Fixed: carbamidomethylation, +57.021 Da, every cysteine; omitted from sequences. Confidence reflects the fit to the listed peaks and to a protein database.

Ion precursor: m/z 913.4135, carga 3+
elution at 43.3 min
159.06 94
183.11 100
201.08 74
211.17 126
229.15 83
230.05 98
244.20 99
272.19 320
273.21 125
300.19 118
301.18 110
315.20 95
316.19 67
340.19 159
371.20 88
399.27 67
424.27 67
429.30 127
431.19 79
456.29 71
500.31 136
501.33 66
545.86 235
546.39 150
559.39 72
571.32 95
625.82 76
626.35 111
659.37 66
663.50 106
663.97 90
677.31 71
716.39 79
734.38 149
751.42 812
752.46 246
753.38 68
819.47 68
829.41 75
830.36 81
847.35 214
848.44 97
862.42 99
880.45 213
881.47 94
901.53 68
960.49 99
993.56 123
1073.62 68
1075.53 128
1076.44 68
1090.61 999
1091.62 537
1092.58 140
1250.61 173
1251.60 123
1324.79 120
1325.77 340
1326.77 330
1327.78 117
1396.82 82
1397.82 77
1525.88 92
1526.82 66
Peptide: LDSDMDGILDINDACPLEPETYNK
Conf.: 0.99
Modified residues: only the fixed ones
Calculated mass: 2737.2099 Da
Mass error: +3.2 ppm
Share of listed intensity explained: 57%
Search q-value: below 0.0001
From protein: Thrombospondin type 3 repeat (Nmar_1527, A9A4W9)
Position in protein: 559-582
Species: Nitrosopumilus maritimus
Observed mass: 2737.219 Da
Residues whose order the peaks leave open: L1-D2, S3-D4, M5-D6, G7-I8, I11-A14, P19-T21, Y22-K24
Explained peaks:
y3	424.27
y6	751.42
y7	880.45
y8	993.56
y9	1090.61
y9++	545.86
y10	1250.61
y10++	625.82
b2	229.15
b4	431.19
b6	677.31
b8	847.35
b9	960.49
b10	1075.53
y2-NH3	244.20
y7-H2O	862.42
y9-NH3	1073.62
b2-H2O	211.17
b6-H2O	659.37
b7-H2O	716.39
b8-H2O	829.41
a2	201.08
a8	819.47
b7 or y6-NH3	734.38
y6 13C	752.46
b8 13C	848.44
y7 13C	881.47
b10 13C	1076.44
y9 13C	1091.62
y10 13C	1251.60

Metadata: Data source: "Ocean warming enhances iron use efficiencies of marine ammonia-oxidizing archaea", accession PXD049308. Origin (species): Nitrosopumilus maritimus SCM1. The sample: strain: SCM1; material: whole cells; medium: trace metal clean medium with 1 mM ammonia. Digestion was done with trypsin. Measured on Orbitrap Fusion. Low-resolution MS/MS; allow 0.5 m/z on fragment masses.